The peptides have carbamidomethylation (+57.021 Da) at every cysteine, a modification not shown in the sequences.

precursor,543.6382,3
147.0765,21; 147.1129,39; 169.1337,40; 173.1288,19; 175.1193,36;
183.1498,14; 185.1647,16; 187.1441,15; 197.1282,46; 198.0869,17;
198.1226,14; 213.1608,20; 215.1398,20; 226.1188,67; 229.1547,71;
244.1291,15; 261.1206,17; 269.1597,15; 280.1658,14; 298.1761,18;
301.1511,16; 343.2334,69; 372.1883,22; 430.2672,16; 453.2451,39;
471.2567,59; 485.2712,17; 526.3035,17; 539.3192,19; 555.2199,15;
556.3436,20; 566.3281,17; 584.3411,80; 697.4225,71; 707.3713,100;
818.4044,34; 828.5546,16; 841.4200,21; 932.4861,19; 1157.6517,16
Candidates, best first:
#1 AGDKVLIPQYGGSPVK - 0.99
Monoisotopic mass: 1627.8934 Da; Intensity explained: 74%; Order not shown by the fragments: A1-K4, P8-Q9, Y10-G12, P14-V15
Annotation: {"707.37": "y7", "584.34": "b6", "697.42": "b7", "229.15": "y2-NH3", "343.23": "y3", "226.12": "internal PQ", "471.26": "b5", "197.13": "internal PV", "169.13": "internal PV-CO", "147.11": "y1", "453.25": "b5-H2O", "818.40": "y8-NH3", "372.19": "b4", "556.34": "a6", "213.16": "internal VL", "932.49": "y9", "526.30": "y6-H2O", "566.33": "b6-H2O", "430.27": "y4", "185.16": "internal VL-CO", "301.15": "internal GDK", "244.13": "internal DK", "198.12": "internal PQ-CO"}

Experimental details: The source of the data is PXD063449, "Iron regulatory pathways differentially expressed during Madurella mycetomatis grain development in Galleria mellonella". The sample was taken from Madurella mycetomatis. Sample conditions: strain: MM55; material: mycelia; treatment: iron limitation; time: 7 days; medium: iron-deplete yeast nitrogen base with glucose and glutamine, pH 6.5; extract: SDS lysate, FASP tryptic digest. enzyme=trypsin. Measured on Q Exactive (HCD).